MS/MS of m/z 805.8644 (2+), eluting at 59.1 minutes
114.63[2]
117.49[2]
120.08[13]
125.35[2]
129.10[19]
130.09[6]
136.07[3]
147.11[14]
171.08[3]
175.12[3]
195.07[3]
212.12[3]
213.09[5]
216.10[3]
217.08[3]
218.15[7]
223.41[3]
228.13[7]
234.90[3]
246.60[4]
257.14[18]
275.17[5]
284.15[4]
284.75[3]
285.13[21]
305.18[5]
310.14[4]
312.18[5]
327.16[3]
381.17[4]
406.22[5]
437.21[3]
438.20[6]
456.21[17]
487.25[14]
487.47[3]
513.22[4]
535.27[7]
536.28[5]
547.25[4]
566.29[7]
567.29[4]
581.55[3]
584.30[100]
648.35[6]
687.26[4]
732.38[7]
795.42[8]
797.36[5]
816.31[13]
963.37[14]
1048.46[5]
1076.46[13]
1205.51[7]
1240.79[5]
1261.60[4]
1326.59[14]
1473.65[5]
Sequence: HFNNC[Propionamide]EFLETSAK [probable, 90%]
Chemical formula: C70H103N19O23S
Precursor mass error: -3.3 ppm
Matched intensity: 46%
Order taken from the database: none
Peaks accounted for:
147.11 → y1+
218.15 → y2+
305.18 → y3+
406.22 → y4+
535.27 → y5+
648.35 → y6+
795.42 → y7+
1326.59 → y11+
1473.65 → y12+
285.13 → b2+
513.22 → b4+
687.26 → b5+
816.31 → b6+
963.37 → b7+
1076.46 → b8+
1205.51 → b9+
129.10 → y1-H2O+
130.09 → y1-NH3+
381.17 → b3-H2O+
257.14 → a2+
1048.46 → a8+
797.36 → precursor-NH3++
120.08 → Imm-F

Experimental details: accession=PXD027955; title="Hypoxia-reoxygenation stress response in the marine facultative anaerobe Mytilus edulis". The sample analysed here came from Mytilus edulis. Recorded for this sample: material: digestive gland mitochondria; extract: phosphoprotein enrichment; treatment: hypoxia-reoxygenation (10 min anoxia, 15 min reoxygenation). Enzymatic digestion was performed using trypsin. Data acquired on Q Exactive.